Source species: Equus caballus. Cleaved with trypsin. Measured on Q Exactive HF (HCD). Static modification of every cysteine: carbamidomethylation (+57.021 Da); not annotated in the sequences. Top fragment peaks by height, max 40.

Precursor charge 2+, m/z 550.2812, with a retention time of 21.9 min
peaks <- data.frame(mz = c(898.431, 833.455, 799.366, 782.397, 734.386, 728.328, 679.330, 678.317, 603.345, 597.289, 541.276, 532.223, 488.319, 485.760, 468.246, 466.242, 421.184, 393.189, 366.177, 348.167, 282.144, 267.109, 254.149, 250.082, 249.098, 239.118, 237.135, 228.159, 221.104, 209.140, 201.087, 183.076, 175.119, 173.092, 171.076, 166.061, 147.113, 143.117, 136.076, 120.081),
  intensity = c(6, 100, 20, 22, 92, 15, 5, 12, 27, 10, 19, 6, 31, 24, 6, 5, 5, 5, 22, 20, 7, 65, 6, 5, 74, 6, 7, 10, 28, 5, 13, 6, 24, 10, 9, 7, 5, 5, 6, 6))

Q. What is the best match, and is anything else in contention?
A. EHVMDTLVR (0.99)

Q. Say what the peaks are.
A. 175.12 [y1+]; 488.32 [y4+]; 603.35 [y5+]; 734.39 [y6+]; 833.46 [y7+]; 485.76 [y8++]; 267.11 [b2+]; 366.18 [b3+]; 249.10 [b2-H2O+]; 348.17 [b3-H2O+]; 541.28 [p-H2O++]; 209.14 [int HV-CO]; 237.14 [int HV]